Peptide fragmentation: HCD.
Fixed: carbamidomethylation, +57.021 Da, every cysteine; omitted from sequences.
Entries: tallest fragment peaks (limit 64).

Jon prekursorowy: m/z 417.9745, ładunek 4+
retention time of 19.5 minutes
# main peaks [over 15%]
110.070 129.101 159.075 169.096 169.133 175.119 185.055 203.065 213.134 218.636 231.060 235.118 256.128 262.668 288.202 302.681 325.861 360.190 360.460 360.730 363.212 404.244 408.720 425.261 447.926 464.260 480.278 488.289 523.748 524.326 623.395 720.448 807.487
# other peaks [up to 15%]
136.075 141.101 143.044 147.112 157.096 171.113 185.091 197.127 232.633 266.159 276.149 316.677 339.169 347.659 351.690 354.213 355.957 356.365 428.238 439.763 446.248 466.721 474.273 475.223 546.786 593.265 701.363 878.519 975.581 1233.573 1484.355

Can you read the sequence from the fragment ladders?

With a charge of 4+, the precursor at m/z 417.9745 amounts to 1667.869 Da as a neutral molecule.

The y series is read from the C-terminus and starts from water plus a proton (19.018):
y1 175.119: +156.101 = R
y2 288.202: +113.083 = L/I
y3 425.261: +137.059 = H
y4 524.326: +99.065 = V
y5 623.395: +99.069 = V
y6 720.448: +97.053 = P
y7 807.487: +87.039 = S
y8 878.519: +71.032 = A
y9 975.581: +97.062 = P
From the last y ion to the intact peptide (MH+): 693.30 = a gap that this step does not resolve

Stepping through the b ions from the N-terminus, beginning from a proton (1.007):
b2 231.060: +230.053 = a gap consistent with D + D
b? 593.265: +362.205 = a gap that this step does not resolve

Joining the ladders at b 593.265 and y 975.581: 101.04 = T

Sequence with mass gaps: (230.053 Da)(362.205 Da)TPASPVVHLR. Mass does not tell L from I, so L stands for either.

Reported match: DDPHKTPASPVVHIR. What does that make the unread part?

DD accounts for the 230.053 gap (calc. 230.054).
PHK accounts for the 362.205 gap (calc. 362.207).
Whole peptide: calculated 1667.874 Da, measured 1667.869.

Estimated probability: 0.99
Peak labels: {"110.070": "imm H", "141.101": "internal-PA-CO", "157.096": "internal-SP-CO", "159.075": "internal-AS", "169.096": "internal-PA", "169.133": "internal-PV-CO", "175.119": "y1", "185.091": "internal-SP", "197.127": "internal-PV", "203.065": "a2", "213.134": "y3++", "231.060": "b2", "235.118": "internal-PH", "256.128": "internal-PAS", "262.668": "y4++", "266.159": "internal-HK", "288.202": "y2", "325.861": "y9+++", "347.659": "b6++", "360.460": "y13++++", "360.730": "y6++", "363.212": "internal-PHK", "404.244": "y7++", "425.261": "y3", "439.763": "y8++", "447.926": "y12+++", "464.260": "internal-PHKT", "475.223": "b9++", "480.278": "y13+++", "488.289": "y9++", "523.748": "b10++", "524.326": "y4", "593.265": "b5", "623.395": "y5", "720.448": "y6", "807.487": "y7", "878.519": "y8", "975.581": "y9"}